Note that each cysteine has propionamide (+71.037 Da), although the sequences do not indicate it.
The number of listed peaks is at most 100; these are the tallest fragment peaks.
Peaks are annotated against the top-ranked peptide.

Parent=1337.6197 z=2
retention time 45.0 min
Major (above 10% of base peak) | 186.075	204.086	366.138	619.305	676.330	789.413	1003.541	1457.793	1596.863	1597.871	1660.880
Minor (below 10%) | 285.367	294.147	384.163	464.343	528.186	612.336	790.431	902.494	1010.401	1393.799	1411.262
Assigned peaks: y2 +M(ox)K (294.147) | y5 +PLD (619.305) | y6 +G (676.330) | y7 +I (789.413) | y8 +I (902.494) | y9 +T (1003.541) | ox HexNAc-H2O (186.075) | ox HexNAc (204.086) | ox HexHexNAc (366.138) | ox Hex2HexNAc (528.186) | Y0 (1457.793) | Y1 (1660.880)
Possible sequences:
  LNN(HexNAc2Hex5)ITIIGPLDM(ox)K (90%)
Formula: C110H188N18O55S
Monoisotopic mass: 2673.2188 Da
Error: +2.3 ppm
Explained intensity: 81%
Cleavages seen: 6 of 12
Source protein: Transmembrane protein 106B (TMEM106B, Q9NUM4)
Location: 181-193
Species: Homo sapiens
Measured neutral mass: 2673.225 Da
Residues the ladder does not order: L1-I4, P9-D11, M12-K13

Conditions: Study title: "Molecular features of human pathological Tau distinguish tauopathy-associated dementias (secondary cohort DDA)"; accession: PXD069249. The biological source of the sample is Homo sapiens. Recorded for this sample: material: brain tissue, Brodmann area 39; extract: sarkosyl-insoluble fraction; clinical group: progressive supranuclear palsy. The digestion used trypsin. Measured on Q Exactive HF (HCD).